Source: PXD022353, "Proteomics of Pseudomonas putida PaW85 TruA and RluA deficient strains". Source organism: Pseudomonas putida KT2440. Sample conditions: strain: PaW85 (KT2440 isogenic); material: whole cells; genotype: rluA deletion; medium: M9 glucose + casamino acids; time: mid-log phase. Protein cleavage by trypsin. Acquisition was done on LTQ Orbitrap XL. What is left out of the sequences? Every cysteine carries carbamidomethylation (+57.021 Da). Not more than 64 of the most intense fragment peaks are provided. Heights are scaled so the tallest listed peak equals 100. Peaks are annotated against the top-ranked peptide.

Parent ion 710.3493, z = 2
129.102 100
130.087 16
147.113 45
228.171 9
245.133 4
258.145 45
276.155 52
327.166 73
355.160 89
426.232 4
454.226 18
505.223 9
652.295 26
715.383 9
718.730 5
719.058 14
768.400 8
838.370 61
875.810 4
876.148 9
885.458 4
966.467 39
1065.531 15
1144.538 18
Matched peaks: 129.102 [y1-18]; 355.160 [b4]; 327.166 [a4]; 838.370 [y6]; 276.155 [y2]; 258.145 [y2-18]; 147.113 [y1]; 966.467 [y7]; 652.295 [y5]; 1144.538 [b10]; 454.226 [b5]; 130.087 [y1-17]; 1065.531 [y8]; 228.171 [int(VK)]; 505.223 [y4]; 768.400 [b7]; 426.232 [a5]
Top candidate: [Gln->pyro-Glu]-QSGVVKWFNDEK
Est. probability: 99%
Alternatives: -
PTMs: cyclisation to pyroglutamate on the N-terminus; Elemental formula: C65H94N16O20; Error: +0.7 ppm; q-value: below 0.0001; Taxon: Pseudomonas putida; Precursor neutral mass: 1418.684 Da; Order taken from the database: Q1-V4, N9-D10